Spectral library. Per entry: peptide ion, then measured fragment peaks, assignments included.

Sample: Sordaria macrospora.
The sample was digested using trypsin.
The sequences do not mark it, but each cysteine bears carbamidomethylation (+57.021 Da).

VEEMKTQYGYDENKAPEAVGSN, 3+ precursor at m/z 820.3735
-----
175.119  9
199.108  9 (internal PE-CO)
201.123  72 (a2)
202.082  16 (y2-H2O)
203.066  43 (y2-NH3)
216.098  35
220.092  80 (y2)
226.118  8 (internal VGS-H2O)
227.102  27 (internal PE)
229.117  85 (b2)
242.077  13
244.129  8 (internal VGS)
259.104  69 (y3-H2O)
260.141  9 (internal MK)
277.115  69 (y3)
287.135  43
298.139  64 (internal APE)
301.786  8
315.165  9 (internal AVGS)
341.143  8
358.164  79 (b3)
369.218  7
376.184  33 (y4)
397.205  31 (internal PEAV)
436.197  10
564.254  16
673.309  36 (y7)
682.321  7
707.284  9
718.339  9 (b6)
724.281  64
804.373  9
828.390  13 (b7-H2O)
837.374  100
846.396  9 (b7)
847.384  18
854.387  8
885.900  8
950.436  18
951.449  27
987.457  7
1007.945  19
1009.451  33 (b8)
1034.472  24
1035.501  10
1043.461  24
1064.490  51
1066.477  13 (b9)
1116.473  7
1147.531  8
1148.514  27
1212.523  36 (b10-NH3)
1219.547  24
1230.534  18
1282.560  11
1283.583  44
1290.595  9
1344.583  8 (b11)
1345.571  19
1353.589  13
1354.592  17
1425.646  8
1787.787  21
2431.458  7
-----
Confidence: 99%

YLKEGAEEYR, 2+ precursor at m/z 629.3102
-----
102.055  2 (imm E)
110.072  7
126.425  2
126.449  2
129.102  66
136.076  38 (imm Y)
147.113  2
158.093  2 (y1-NH3)
175.119  9 (y1)
193.097  3
215.239  1
227.103  1
240.134  4 (internal KE-H2O)
242.186  5 (internal LK)
249.160  42 (a2)
258.145  1 (internal KE)
267.109  2
272.168  1
277.155  8 (b2)
338.182  19 (y2)
387.148  2 (internal EGAE)
399.227  2
467.225  4 (y3)
482.721  9 (y8-NH3++)
491.234  44 (y8++)
510.268  2
534.291  15 (b4)
547.777  10 (y9++)
596.265  4 (y4)
620.292  2
644.298  3
667.303  4 (y5)
723.289  4
724.326  69 (y6)
835.350  12 (y7-H2O)
836.336  3 (y7-NH3)
853.367  100 (y7)
981.464  64 (y8)
993.448  4
-----
Confidence: 99%

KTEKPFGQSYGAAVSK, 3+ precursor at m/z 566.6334
-----
129.066  3
129.102  100 (y1-H2O)
130.087  9 (y1-NH3)
136.075  10 (imm Y)
147.113  15 (y1)
173.129  3
175.118  5
185.165  7
216.135  7 (y2-H2O)
223.108  5
231.097  4
234.144  34 (y2)
240.134  10
245.129  5
258.144  3 (y6-NH3++)
303.179  3
333.212  8 (y3)
341.181  3 (b3-H2O)
359.193  5 (b3)
374.215  6
386.201  4 (b7-NH3++)
399.198  3
404.250  8 (y4)
430.210  5 (internal PFGQ)
432.186  2
433.261  9
455.273  3
457.251  5
475.285  3 (y5)
487.288  3 (b4)
510.247  4
513.312  4
521.251  6
528.288  11
532.308  29 (y6)
561.297  8
577.310  6
592.287  13
606.313  3 (y12++)
606.807  6
611.322  4
670.853  5
675.322  7
683.423  6
695.375  16 (y7)
698.348  7
711.852  5
735.368  4
741.350  8
747.417  7
760.367  4
762.354  10
782.404  28 (y8)
785.897  10
812.451  6
826.346  8
875.432  3
876.458  8
967.488  11 (y10)
1114.543  3 (y11)
1132.612  38
1194.575  3 (y12-NH3)
1211.605  16 (y12)
1212.608  17 (y12 isotope)
-----
Confidence: 98%

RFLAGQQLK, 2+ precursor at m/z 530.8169
-----
75.055  1
84.045  20 (imm Q-NH3)
84.081  24 (imm K-NH3)
86.097  57 (imm L/I)
101.071  30 (imm Q)
101.107  1 (imm K)
110.071  4
112.087  2 (imm R-NH3)
126.450  2
129.066  6 (internal AG)
129.102  42 (y1-H2O)
130.086  28 (y1-NH3)
147.113  54 (y1)
157.108  5
186.087  13 (internal GQ)
197.499  2
213.122  4
224.141  3
240.097  2
242.186  6 (y2-H2O)
257.124  5 (internal QQ)
259.154  1
260.197  31 (y2)
273.163  2 (b5++)
281.678  4
297.120  9
304.176  2 (b2)
314.143  1 (internal GQQ)
323.194  2
337.191  10 (b6++)
345.705  10
368.155  1
370.245  4 (y3-H2O)
371.229  10 (y3-NH3)
385.182  2 (internal AGQQ)
388.258  4 (y3)
389.266  2 (a3)
401.222  6 (b7++)
417.261  20 (b3)
460.307  2
465.757  2
488.298  43 (b4)
499.285  2 (y4-NH3)
522.304  21 (prec-NH3++)
545.319  26 (b5)
562.349  16
573.336  3 (y5)
644.372  2 (y6)
645.384  13 (a6)
656.350  4 (b6-NH3)
673.377  73 (b6)
690.404  11
756.409  2
757.452  3 (y7)
773.440  33 (a7)
784.408  9 (b7-NH3)
801.435  100 (b7)
802.414  4
869.495  7
886.526  33 (a8)
897.488  3 (b8-NH3)
904.523  6 (y8)
914.518  41 (b8)
931.542  4
-----
Confidence: 99%

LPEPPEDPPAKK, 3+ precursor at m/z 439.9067
-----
101.071  2
102.055  8 (imm E)
110.072  2
120.081  4
126.055  2
129.102  21 (y1-H2O)
130.086  5 (y1-NH3)
136.076  3
147.113  9 (y1)
171.112  2
175.119  5
181.098  3
183.113  2
183.149  5 (a2)
185.092  2
185.165  3
195.112  5 (internal PP)
199.107  9 (internal PE-CO)
200.139  11 (internal AK)
209.092  3 (internal PE-H2O)
211.144  5 (b2)
222.153  2 (y4++)
227.102  19 (internal PE)
228.133  4
261.674  7
275.208  4 (y2)
297.192  5 (internal PAK)
301.799  2
324.155  10 (internal PEP)
340.188  4 (b3)
342.130  10 (internal PED)
346.244  3 (y3)
359.712  2
369.260  4
394.246  8 (internal PPAK)
404.226  6
412.255  7
423.199  2
425.289  3 (y4-H2O)
437.239  7 (b4)
443.298  33 (y4)
480.763  2 (y9-H2O++)
489.766  22 (y9++)
506.320  6
522.343  4
532.288  8
534.286  5
537.310  4
540.350  100 (y5)
550.250  3 (internal PEPPE)
587.301  2
600.409  2
635.339  2 (a6)
650.398  3
651.400  8
662.313  2
663.334  5 (b6)
665.278  8 (internal PEPPED)
673.437  3
778.362  10 (b7)
830.495  3
832.411  2
881.470  5 (y8)
978.525  5 (y9)
-----
Confidence: 99%